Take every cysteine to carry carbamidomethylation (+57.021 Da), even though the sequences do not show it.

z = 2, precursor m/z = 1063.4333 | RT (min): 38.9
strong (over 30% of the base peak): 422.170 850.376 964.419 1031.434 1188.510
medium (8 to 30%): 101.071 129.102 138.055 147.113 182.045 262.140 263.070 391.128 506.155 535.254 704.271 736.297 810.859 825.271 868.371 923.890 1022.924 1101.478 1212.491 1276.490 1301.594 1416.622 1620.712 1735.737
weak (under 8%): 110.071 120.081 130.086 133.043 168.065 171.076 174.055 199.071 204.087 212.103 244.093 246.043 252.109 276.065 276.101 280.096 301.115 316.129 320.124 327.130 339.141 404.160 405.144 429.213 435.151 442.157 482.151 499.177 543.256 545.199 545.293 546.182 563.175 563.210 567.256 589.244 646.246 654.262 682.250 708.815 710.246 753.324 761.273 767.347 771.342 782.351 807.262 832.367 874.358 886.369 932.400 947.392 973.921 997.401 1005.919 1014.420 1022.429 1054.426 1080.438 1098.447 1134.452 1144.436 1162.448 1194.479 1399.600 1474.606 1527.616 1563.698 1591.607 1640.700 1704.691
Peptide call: DM(+15.99)QDGFDISHNPW(+31.99)ICDK
Probability: 0.90
Chemical formula: C89H128N24O33S2 | Bond coverage: 16 of 16 | Protein: Leucine-rich HEV glycoprotein (Lrg1, Q91XL1) | Residues: 282-298 | Protein's organism: Mus musculus | Observed mass: 2124.852 Da
Fragment matches:
147.113 y1
262.140 y2
422.170 y3
535.254 y4
753.324 y5
850.376 y6
964.419 y7
1101.478 y8
1188.510 y9
1301.594 y10
1416.622 y11
708.815 y11++
1563.698 y12
782.351 y12++
1620.712 y13
810.859 y13++
1735.737 y14
868.371 y14++
932.400 y15++
1005.919 y16++
263.070 b2
391.128 b3
506.155 b4
563.175 b5
710.246 b6
825.271 b7
1162.448 b10
1276.490 b11
1591.607 b13
1704.691 b14
129.102 y1-H2O
130.086 y1-NH3
404.160 y3-H2O
405.144 y3-NH3
736.297 y5-NH3
832.367 y6-H2O
947.392 y7-NH3
1399.600 y11-NH3
923.890 y15-NH3++
973.921 y16-CH4SO++
997.401 y16-NH3++
199.071 b2-CH4SO
327.130 b3-CH4SO
442.157 b4-CH4SO
499.177 b5-CH4SO
646.246 b6-CH4SO
761.273 b7-CH4SO
807.262 b7-H2O
874.358 b8-CH4SO
1098.447 b10-CH4SO
1144.436 b10-H2O
1212.491 b11-CH4SO
1527.616 b13-CH4SO
1640.700 b14-CH4SO
682.250 a6
1134.452 a10
1031.434 precursor-CH4SO++
1054.426 precursor-H2O++
212.103 int. NP
244.093 int. QD
252.109 int. HN
276.065 int. CD
276.101 int. M(+15.99)Q
301.115 int. QDG
316.129 int. PW(+31.99)
320.124 int. DGF
339.141 int. SHN
429.213 int. PW(+31.99)I
435.151 int. DGFD
543.256 int. NPW(+31.99)I
589.244 int. PW(+31.99)IC
704.271 int. PW(+31.99)ICD
101.071 Imm-Q
110.071 Imm-H
120.081 Imm-F
133.043 Imm-C(cam)

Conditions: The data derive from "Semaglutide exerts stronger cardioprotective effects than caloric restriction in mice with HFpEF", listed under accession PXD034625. The analysed material came from Mus musculus. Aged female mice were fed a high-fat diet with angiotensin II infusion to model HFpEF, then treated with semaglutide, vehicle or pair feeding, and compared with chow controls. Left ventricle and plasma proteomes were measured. Sample conditions: material: blood plasma. Digestion: trypsin. Spectra were acquired by HCD fragmentation.